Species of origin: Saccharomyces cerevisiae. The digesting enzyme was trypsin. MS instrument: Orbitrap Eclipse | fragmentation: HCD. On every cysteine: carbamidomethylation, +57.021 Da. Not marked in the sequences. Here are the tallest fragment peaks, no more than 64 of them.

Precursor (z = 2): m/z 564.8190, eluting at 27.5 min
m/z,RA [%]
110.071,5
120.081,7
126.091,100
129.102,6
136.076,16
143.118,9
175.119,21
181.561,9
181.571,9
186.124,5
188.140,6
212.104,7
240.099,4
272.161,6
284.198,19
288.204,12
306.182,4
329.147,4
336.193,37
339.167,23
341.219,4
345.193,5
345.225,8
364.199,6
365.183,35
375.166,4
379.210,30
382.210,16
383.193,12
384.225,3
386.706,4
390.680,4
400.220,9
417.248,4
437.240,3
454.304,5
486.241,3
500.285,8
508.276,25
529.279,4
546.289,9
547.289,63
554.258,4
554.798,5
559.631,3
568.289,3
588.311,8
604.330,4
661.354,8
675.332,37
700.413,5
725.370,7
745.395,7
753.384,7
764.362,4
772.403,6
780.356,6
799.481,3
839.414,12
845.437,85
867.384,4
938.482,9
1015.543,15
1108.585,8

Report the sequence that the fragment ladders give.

A precursor at m/z 564.8190 with charge 2+ means a neutral mass of 1127.623 Da.

Reading from the C-terminal end, the y series starts at water plus a proton (19.018):
y1 175.119: +156.101 = R
y2 288.204: +113.085 = L/I
y3 417.248: +129.044 = E
y4 546.289: +129.041 = E
y5 675.332: +129.043 = E
y? 845.437: +170.105 = a gap, perhaps A + V, or G + L/I
y? 1015.543: +170.106 = a gap, perhaps A + V, or G + L/I
Remainder from the last y ion to MH+: 113.09 = L/I

b series (read from the N-terminus; start 1.007, a proton):
b? 284.198: +283.191 = an unassigned stretch
b? 454.304: +170.106 = a gap, perhaps A + V, or G + L/I

What the steps support is L(170.106 Da)(170.106 Da)EEELR; they leave the rest open. Read L as L or I.

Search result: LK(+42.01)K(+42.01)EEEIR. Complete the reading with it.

Gap 170.106 -> K(+42.01) (170.106)
Gap 170.106 -> K(+42.01) (170.106)
Calculated mass 1127.619 Da; observed 1127.623 Da.

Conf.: 90%
Matched peaks: 175.12 = y1 | 288.20 = y2 | 417.25 = y3 | 546.29 = y4 | 675.33 = y5 | 845.44 = y6 | 1015.54 = y7 | 508.28 = y7++ | 284.20 = b2 | 454.30 = b3 | 400.22 = y3-NH3 | 126.09 = K(ac)-NH3 immonium | 143.12 = K(ac) immonium